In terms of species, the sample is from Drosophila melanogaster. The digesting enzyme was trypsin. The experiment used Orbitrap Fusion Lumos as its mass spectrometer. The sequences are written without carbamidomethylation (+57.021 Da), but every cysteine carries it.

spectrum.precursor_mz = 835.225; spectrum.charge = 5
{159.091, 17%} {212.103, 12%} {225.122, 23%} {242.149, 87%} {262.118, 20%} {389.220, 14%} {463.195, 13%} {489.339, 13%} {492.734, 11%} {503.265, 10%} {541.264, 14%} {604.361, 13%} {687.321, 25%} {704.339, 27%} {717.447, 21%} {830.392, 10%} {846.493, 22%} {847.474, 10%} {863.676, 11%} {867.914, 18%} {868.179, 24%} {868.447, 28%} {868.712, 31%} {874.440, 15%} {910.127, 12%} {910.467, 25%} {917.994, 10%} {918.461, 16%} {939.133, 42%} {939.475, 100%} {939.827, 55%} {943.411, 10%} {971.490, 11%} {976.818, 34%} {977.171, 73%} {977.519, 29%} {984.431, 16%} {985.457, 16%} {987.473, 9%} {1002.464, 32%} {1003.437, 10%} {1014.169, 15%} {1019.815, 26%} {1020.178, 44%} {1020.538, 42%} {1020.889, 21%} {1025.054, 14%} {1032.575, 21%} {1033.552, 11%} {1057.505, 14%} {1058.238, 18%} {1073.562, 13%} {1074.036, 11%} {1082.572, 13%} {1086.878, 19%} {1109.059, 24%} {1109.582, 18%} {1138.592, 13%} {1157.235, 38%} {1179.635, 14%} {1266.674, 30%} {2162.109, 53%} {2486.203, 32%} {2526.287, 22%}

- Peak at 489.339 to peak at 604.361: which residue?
  The gap is 115.022, which matches aspartate (D), residue mass 115.027.

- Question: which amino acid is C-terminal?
  Residue: lysine (K).

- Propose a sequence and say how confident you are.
  - LQFNSNPNSLEISSDNHILTISHGSSISFWEIDTLKK (prob. 99%)

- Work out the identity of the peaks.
  489.339 is y4+, 604.361 is y5+, 717.447 is y6+, 846.493 is y7+, 1032.575 is y8+, 1179.635 is y9+, 1266.674 is y10+, 874.440 is y15++, 1025.054 is y18++, 2162.109 is y19+, 2526.287 is y22+, 910.127 is y24+++, 939.133 is y25+++, 242.149 is b2+, 389.220 is b3+, 503.265 is b4+, 704.339 is b6+, 1002.464 is b9+, 225.122 is b2-NH3+, 687.321 is b6-NH3+, 985.457 is b9-NH3+, 463.195 is int. FWE, 541.264 is int. PNSLE, 159.091 is imm(W), 910.467 is y24+++ iso1, 939.475 is y25+++ iso1

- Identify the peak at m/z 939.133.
  m/z 939.133 = y25+++; the last 25 residues (SSDNHILTISHGSSISFWEIDTLKK), charge 3+.

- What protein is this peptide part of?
  Serine-threonine kinase receptor-associated protein (wmd, Q9W1N4), residues 184 to 220.